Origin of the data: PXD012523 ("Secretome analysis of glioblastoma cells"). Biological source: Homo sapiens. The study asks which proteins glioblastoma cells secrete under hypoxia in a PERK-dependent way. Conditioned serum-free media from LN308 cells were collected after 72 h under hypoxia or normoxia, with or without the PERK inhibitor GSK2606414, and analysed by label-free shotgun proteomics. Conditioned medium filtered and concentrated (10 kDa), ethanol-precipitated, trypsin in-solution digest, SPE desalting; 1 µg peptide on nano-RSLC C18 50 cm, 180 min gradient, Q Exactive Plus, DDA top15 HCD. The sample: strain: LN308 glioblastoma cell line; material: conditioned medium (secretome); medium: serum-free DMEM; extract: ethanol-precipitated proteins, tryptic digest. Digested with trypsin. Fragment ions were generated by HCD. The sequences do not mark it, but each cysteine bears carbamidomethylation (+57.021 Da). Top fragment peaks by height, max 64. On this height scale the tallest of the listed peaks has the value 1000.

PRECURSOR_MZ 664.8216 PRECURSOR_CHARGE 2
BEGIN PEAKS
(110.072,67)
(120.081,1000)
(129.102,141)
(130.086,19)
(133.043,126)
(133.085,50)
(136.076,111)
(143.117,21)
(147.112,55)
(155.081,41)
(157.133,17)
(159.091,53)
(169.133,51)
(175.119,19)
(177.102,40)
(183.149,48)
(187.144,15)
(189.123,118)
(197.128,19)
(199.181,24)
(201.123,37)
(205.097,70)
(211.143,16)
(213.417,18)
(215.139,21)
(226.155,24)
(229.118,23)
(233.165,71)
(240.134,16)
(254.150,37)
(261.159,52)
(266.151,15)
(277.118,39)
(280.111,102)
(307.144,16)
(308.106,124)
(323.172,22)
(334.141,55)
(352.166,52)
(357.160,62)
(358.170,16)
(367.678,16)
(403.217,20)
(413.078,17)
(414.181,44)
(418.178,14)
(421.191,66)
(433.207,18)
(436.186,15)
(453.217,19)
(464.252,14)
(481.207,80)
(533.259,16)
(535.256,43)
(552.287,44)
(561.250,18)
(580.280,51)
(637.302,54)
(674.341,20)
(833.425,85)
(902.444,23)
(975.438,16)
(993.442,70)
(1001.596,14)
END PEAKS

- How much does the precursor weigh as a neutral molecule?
  Subtract 1.00728 from the m/z and multiply the result by 2: 1327.629 Da.

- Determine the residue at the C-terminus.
  G = glycine.

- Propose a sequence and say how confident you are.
  1) FGFEVGPVCFLG, probability 0.99

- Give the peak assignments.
  189.123 → y2
205.097 → b2
352.166 → b3
481.207 → b4
580.280 → b5
637.302 → b6
833.425 → b8
993.442 → b9
975.438 → b9-H2O
177.102 → a2
155.081 → int. GP
169.133 → int. PV-CO
197.128 → int. PV
201.123 → int. EV-CO
229.118 → int. EV
233.165 → int. FL-CO
254.150 → int. VGP
261.159 → int. FL
277.118 → int. FE
280.111 → int. CF-CO
308.106 → int. CF
334.141 → int. GFE
357.160 → int. PVC
414.181 → int. GPVC
421.191 → int. CFL
433.207 → int. GFEV
120.081 → immonium F
133.043 → immonium C(cam)